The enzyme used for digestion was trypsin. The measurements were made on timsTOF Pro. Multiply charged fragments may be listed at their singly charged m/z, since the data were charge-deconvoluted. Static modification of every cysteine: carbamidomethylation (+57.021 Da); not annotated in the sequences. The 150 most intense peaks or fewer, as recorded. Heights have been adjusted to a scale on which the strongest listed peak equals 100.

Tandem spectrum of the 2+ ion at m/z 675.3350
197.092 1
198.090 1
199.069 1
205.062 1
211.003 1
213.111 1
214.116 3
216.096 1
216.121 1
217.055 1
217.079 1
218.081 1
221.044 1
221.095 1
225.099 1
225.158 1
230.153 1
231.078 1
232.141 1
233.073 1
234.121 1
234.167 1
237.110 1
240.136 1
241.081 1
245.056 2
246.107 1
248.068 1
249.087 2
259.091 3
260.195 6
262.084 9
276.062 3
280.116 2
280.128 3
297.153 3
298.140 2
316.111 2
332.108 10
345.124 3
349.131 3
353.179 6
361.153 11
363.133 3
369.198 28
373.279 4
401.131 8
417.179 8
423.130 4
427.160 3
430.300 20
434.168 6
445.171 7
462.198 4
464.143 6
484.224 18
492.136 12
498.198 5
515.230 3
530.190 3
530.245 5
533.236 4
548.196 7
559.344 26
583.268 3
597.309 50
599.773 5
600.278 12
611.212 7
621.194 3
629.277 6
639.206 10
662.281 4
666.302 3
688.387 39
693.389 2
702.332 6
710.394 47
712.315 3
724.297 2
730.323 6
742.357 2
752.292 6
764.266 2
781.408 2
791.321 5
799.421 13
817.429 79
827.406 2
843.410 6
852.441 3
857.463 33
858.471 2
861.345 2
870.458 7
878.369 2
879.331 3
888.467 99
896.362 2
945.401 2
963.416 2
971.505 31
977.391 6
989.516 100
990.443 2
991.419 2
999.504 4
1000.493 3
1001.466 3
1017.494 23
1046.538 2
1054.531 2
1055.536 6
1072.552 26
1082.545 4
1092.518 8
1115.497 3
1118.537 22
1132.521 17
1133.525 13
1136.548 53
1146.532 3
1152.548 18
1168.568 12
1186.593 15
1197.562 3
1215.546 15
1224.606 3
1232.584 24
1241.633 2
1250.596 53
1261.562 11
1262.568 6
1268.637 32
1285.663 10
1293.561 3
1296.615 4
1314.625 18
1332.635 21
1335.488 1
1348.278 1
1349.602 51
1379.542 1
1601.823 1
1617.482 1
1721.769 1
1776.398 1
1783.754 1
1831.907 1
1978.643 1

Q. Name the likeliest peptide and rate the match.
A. VNM[+15.9949]TAEEEGLLK (near certain)

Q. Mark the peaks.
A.
- y2, 260.20
- y3, 373.28
- y4, 430.30
- y5, 559.34
- y6, 688.39
- y7, 817.43
- y8, 888.47
- y9, 989.52
- y10, 1136.55
- y11, 1250.60
- b2, 214.12
- b3, 361.15
- b4, 462.20
- b5, 533.24
- b6, 662.28
- b7, 791.32
- b9, 977.39
- y7-H2O, 799.42
- y8-H2O, 870.46
- y9-H2O, 971.51
- y10-CH4SO, 1072.55
- y10-H2O, 1118.54
- y11-CH4SO, 1186.59
- y11-H2O, 1232.58
- b2-NH3, 197.09
- b3-CH4SO, 297.15
- b4-NH3, 445.17
- b5-H2O, 515.23
- internal EE-H2O, 241.08
- internal EE, 259.09
- internal NM[+15.9949], 262.08
- internal EEG, 316.11
- internal NM[+15.9949]T-H2O, 345.12
- internal NM[+15.9949]T, 363.13
- internal NM[+15.9949]TA, 434.17

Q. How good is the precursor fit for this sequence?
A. The computed m/z is 675.3345; the error is therefore +0.8 ppm.